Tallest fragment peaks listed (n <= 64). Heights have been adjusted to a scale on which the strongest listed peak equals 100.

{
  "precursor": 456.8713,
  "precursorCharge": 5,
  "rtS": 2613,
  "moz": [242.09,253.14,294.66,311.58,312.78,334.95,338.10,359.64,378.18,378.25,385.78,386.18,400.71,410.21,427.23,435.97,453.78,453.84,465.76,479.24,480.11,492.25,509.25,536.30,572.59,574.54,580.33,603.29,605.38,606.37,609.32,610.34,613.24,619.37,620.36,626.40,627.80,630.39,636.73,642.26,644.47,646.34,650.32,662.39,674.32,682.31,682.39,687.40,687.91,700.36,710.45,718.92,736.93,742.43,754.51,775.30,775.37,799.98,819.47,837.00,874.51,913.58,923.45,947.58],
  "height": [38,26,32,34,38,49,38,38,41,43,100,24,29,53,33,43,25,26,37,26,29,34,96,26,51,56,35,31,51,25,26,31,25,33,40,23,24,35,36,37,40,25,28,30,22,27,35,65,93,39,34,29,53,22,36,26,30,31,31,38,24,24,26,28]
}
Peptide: VPTPNVSIVDLVVKVDKKTTK 0.90
Modifications: none | Formula: C103H182N26O31 | Theoretical neutral mass: 2279.3464 Da | Precursor mass error: -11.5 ppm | Intensity explained: 19% | Backbone bonds with an ion: 8 of 20 | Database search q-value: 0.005 | Residues whose order the peaks leave open: V1-N5, S7-I8, L11-V13, V15-D16, K17-K21
Peak labels:
509.25 b5+
687.91 y12++
736.93 y13++
605.38 y5+
837.00 y15++
630.39 y11++
819.47 y7+
947.58 y8+
606.37 y5+ isotope

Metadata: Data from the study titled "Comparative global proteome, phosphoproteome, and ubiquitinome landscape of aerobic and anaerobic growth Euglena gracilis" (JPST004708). Sample from Euglena gracilis. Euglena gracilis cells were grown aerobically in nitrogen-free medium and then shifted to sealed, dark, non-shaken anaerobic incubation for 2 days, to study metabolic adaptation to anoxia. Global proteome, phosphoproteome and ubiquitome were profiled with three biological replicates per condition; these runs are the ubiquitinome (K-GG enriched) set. Experimental condition: strain: NIES-48; material: cells; treatment: aerobic; medium: nitrogen-free modified Cramer-Myers medium pH 3.5; extract: K-epsilon-GG ubiquitin remnant peptide enrichment; method: timsTOF HT, 60 min gradient, DDA. The proteins underwent trypsin digestion. Low-resolution MS/MS; allow 0.5 m/z on fragment masses.